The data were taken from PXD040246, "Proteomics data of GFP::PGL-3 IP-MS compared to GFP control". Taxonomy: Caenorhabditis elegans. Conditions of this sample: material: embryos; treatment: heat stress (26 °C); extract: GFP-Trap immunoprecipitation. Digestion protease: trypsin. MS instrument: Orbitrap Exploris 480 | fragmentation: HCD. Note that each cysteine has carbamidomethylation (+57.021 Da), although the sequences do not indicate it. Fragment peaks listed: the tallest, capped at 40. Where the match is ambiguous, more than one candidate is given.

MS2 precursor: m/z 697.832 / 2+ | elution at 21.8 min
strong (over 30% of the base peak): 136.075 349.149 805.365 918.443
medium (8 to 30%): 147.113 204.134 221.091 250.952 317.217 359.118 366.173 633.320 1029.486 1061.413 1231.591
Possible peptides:
* YGQQLGDNSDLGK (0.99)
Modified residues: none | Molecular formula: C58H91N17O23 | Theoretical neutral mass: 1393.6474 Da | Share of listed intensity explained: 89% | Protein match: Endophilin-A homolog (unc-57, B1V8A0) | Precursor neutral mass: 1393.649 Da | Order not shown by the fragments: G6-D7, N8-D10
Marked peaks: {"y8": 805.365, "Y immonium": 136.075, "y9": 918.443, "b3": 349.149, "y3": 317.217, "y6": 633.320, "y12": 1231.591, "y10-NH3": 1029.486, "y2": 204.134, "b10-NH3": 1061.413, "b2": 221.091, "y1": 147.113}